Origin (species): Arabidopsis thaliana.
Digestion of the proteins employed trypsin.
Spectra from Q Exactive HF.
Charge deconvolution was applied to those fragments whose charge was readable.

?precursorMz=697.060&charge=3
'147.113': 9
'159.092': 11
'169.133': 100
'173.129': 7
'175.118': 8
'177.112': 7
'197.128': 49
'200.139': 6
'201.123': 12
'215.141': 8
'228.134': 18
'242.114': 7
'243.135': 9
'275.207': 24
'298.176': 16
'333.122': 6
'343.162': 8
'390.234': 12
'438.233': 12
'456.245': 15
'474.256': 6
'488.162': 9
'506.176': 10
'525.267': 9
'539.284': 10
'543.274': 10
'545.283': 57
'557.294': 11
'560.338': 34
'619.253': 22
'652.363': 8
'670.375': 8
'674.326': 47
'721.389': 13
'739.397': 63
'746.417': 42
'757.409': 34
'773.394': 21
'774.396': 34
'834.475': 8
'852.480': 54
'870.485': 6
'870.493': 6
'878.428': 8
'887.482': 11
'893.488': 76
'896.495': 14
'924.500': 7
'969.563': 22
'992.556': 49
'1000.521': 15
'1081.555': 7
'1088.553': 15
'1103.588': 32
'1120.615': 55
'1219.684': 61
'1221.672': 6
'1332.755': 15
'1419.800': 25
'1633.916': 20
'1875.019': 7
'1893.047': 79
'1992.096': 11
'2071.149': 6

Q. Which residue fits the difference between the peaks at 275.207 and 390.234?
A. The spacing comes out at 115.027. That corresponds to aspartate (D), residue mass 115.027.

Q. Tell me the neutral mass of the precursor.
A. 2088.158 Da, i.e. (m/z − 1.00728) × 3.

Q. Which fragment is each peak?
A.
147.113 y1
275.207 y2
390.234 y3
560.338 y5
746.417 y6
893.488 y7
992.556 y8
1120.615 y9
1219.684 y10
1332.755 y11
1419.800 y12
1633.916 y14
896.495 y16²⁺
1893.047 y17
197.128 b2
298.176 b3
456.245 b5
557.294 b6
670.375 b7
757.409 b8
870.493 b9
969.563 b10
1103.588 y9-NH3
438.233 b5-H2O
539.284 b6-H2O
652.363 b7-H2O
739.397 b8-H2O
852.480 b9-H2O
169.133 a2
173.129 int. VT-CO
200.139 int. VQ-CO
201.123 int. VT
228.134 int. VQ
159.092 W immonium

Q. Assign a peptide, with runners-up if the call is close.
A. PVTSATLSIVQVFWGLDKK (prob. 99%)

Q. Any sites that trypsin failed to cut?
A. Uncut after K18; total 1.